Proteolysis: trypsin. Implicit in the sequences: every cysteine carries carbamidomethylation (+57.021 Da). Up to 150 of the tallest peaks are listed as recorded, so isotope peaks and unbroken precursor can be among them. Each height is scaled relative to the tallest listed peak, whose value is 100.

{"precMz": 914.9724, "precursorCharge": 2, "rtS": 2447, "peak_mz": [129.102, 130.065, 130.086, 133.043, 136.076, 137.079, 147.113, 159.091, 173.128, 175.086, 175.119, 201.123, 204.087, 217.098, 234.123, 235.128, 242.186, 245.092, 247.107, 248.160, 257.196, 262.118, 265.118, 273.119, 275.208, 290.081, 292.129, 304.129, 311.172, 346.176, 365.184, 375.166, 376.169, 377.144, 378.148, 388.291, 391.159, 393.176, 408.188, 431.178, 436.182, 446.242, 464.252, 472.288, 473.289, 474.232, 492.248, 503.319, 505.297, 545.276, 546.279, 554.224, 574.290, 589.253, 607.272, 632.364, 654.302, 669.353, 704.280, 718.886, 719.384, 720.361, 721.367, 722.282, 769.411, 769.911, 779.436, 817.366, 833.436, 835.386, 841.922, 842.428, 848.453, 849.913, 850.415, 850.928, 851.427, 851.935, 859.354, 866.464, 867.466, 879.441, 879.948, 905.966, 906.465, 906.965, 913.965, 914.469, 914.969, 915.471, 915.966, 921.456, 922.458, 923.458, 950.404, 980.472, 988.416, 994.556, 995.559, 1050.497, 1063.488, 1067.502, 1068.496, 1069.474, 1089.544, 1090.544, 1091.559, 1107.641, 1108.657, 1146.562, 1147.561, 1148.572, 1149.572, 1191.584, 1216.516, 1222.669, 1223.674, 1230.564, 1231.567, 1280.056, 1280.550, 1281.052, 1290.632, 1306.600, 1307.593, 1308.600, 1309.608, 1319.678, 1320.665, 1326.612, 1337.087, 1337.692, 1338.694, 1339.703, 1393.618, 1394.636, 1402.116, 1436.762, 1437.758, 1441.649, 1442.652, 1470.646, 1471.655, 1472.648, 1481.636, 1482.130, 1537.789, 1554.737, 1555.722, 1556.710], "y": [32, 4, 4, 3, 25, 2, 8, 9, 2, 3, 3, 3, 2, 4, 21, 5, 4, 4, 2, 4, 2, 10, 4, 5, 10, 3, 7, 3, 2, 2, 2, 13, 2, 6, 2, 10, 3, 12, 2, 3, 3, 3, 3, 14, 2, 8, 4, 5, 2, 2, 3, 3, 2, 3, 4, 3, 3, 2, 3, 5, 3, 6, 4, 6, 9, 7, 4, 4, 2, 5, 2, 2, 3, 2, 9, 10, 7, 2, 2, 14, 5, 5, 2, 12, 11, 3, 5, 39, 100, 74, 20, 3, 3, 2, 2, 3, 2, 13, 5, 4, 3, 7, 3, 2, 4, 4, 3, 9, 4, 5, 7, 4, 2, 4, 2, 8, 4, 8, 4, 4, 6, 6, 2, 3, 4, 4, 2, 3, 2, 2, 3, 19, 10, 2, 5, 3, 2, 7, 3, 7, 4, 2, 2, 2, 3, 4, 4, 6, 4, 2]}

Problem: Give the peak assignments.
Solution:
y1 +K: 147.11
y2 +K: 275.21
y3 +L: 388.29
y4 +D: 503.32
y12: 1436.76
y12^2: 718.89
y13^2 +T: 769.41
y15^2 +GY: 879.44
b3 +AGY: 292.13
b4 +T: 393.18
b12: 1326.61
b13 +D: 1441.65
b14 +L: 1554.74
b15^2 +K: 841.92
y1-H2O: 129.10
y1-NH3: 130.09
y2-H2O: 257.20
y14-NH3^2: 842.43
b4-H2O: 375.17
a4: 365.18
p-H2O^2: 905.97
p^2: 914.97
immonium Y: 136.08
immonium Y isotope: 137.08
b4-H2O isotope: 376.17
y12^2 isotope: 719.38
y13^2 isotope: 769.91
y15^2 isotope: 879.95
p-H2O^2 isotope: 906.47
p-H2O^2 2nd isotope: 906.97
p^2 isotope: 915.47
p^2 2nd isotope: 915.97
y12 isotope: 1437.76
b13 isotope: 1442.65

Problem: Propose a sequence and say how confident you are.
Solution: AGYTLDDIKSFDDLKK
Probability correct: 99%

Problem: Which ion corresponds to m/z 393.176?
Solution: That peak, m/z 393.176, is b4: the first 4 residues (AGYT), charge 1+.

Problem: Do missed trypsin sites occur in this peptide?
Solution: After K9 and K15; 2 in total.

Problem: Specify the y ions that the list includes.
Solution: y1, y2, y3, y4, y12, y13 and y15.

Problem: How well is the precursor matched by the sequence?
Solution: Compared with the calculated m/z (914.9700), the error amounts to +2.6 ppm.